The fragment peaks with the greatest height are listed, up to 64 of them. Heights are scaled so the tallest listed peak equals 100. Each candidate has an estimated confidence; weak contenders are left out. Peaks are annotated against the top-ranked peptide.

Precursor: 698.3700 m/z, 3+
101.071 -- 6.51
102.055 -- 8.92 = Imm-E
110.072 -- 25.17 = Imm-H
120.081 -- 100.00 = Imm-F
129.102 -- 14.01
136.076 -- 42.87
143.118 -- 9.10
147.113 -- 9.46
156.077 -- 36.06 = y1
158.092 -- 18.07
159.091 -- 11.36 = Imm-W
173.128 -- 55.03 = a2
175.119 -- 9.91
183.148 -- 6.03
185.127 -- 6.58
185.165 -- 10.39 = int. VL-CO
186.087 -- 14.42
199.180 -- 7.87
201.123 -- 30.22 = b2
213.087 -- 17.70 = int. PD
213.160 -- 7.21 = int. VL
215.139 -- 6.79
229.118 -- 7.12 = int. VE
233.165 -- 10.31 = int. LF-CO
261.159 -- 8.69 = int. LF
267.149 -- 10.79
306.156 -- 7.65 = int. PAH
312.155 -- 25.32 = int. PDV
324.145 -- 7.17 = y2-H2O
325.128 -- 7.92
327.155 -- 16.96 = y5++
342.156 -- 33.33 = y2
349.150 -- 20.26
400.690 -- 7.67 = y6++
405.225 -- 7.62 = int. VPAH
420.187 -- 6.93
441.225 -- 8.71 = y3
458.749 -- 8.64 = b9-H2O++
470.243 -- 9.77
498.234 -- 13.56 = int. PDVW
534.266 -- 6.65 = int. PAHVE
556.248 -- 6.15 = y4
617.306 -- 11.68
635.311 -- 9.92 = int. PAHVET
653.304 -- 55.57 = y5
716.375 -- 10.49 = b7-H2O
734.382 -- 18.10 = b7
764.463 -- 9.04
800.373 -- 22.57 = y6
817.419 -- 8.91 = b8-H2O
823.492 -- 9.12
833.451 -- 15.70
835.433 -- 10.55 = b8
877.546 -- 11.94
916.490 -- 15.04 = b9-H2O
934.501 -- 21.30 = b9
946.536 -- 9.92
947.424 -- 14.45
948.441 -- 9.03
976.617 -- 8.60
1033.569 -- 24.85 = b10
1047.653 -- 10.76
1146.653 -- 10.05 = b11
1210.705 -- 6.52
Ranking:
- TVPAHVETVVLFFPDVWH (fairly confident, 95%)
Formula: C102H145N23O25; Theoretical neutral mass: 2092.0782 Da; Precursor error: +4.8 ppm; Share of listed intensity explained: 68%; Bond coverage: 12 of 17; Species: Homo sapiens; Observed mass: 2092.088 Da

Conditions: Organism(s): Homo sapiens. Fragmentation mode: HCD.